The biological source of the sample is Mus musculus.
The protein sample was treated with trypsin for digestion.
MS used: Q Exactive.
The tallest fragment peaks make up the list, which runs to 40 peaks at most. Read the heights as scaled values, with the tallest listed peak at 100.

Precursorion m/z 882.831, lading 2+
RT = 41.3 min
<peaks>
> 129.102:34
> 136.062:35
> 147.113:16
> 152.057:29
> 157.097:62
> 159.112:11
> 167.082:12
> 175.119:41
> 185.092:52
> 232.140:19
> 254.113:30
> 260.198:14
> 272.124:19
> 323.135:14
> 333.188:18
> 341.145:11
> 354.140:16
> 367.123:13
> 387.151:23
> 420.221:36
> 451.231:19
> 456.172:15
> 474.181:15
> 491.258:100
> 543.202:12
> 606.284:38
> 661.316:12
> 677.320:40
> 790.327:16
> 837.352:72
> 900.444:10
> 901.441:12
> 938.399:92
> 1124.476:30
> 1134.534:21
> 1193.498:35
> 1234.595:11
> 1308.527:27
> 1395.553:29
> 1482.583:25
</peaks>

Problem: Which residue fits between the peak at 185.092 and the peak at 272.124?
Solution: With a residue mass of 87.032, serine (S) matches the gap of 87.032.

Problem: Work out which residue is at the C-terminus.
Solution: It is arginine (R).

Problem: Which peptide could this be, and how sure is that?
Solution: SPSSDS[+79.9663]WTC[+57.0215]ADASTGR (prob. 0.99)

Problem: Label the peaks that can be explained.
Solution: a2 (157.10), b2-H2O (167.08), y1 (175.12), b2 (185.09), y2 (232.14), b3-H2O (254.11), b3 (272.12), y3 (333.19), b4-H2O (341.15), int PSSD (387.15), y4 (420.22), b5-H2O (456.17), b5 (474.18), y5 (491.26), b6-H3PO4 (543.20), y6 (606.28), y7 (677.32), y15-H3PO4²⁺ (790.33), y8 (837.35), y9 (938.40), y10 (1124.48), y11-H3PO4 (1193.50), y12-H3PO4 (1308.53), y13-H3PO4 (1395.55), y14-H3PO4 (1482.58)

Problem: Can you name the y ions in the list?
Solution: y1, y2, y3, y4, y5, y6, y7, y8, y9 and y10.

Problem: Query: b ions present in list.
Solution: b2, b3 and b5.

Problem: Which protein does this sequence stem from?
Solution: ADP-ribosylation factor GTPase-activating protein 1 (Arfgap1, Q9EPJ9), residues 342 to 357.